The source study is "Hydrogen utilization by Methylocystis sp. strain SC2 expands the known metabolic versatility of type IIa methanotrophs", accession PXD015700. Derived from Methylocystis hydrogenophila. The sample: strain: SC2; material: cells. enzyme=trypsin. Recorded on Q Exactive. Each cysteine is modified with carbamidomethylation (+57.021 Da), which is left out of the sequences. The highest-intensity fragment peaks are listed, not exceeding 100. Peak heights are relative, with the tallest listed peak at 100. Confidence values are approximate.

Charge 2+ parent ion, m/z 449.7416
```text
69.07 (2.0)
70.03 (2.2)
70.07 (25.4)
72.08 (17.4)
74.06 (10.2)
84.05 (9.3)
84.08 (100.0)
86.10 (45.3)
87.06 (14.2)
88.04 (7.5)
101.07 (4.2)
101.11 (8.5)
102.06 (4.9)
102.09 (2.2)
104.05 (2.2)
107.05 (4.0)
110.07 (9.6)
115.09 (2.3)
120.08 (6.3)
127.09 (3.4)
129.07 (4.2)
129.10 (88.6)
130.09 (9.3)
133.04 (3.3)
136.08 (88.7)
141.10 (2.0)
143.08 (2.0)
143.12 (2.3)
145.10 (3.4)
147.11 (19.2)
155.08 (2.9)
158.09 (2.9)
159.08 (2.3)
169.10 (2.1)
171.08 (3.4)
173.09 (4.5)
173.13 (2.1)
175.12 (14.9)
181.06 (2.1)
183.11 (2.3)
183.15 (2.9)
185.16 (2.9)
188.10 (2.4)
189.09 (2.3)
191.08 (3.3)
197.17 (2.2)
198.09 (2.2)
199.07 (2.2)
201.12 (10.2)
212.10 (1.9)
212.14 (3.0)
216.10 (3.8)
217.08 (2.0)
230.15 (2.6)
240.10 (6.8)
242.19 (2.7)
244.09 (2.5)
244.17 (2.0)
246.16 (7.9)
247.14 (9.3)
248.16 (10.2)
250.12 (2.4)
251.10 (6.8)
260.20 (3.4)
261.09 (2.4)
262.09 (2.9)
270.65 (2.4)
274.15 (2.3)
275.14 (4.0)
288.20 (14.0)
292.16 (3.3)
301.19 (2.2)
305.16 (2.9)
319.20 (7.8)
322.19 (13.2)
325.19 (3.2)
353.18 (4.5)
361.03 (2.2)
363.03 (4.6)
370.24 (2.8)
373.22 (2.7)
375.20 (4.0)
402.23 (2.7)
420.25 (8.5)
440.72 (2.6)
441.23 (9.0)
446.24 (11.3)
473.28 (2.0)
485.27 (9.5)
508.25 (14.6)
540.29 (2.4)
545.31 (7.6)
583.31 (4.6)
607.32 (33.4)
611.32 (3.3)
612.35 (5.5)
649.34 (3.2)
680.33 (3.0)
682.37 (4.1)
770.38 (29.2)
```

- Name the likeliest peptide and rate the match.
  KYVGEFR - very strong

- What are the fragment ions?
  imm(V) 72.08
imm(E-18) 84.05
imm(K-17) 84.08
a(1) 101.11
imm(E) 102.06
imm(F) 120.08
imm(Y) 136.08
y(1)-17 158.09
y(1) 175.12
b(2)-18 274.15
b(2)-17 275.14
b(2) 292.16
y(2)-17 305.16
y(2) 322.19
b(3)-18 373.22
parent-17^2 441.23
y(4) 508.25
y(5) 607.32
y(6) 770.38
Likely also present: KIQDYNYTATK, 3+, precursor 448.90. Ions: y(1) 147.11, b(2) 242.19, y(2) 248.16, y(3) 319.20, b(3) 370.24, y(4) 420.25, b(4) 485.27, y(5) 583.31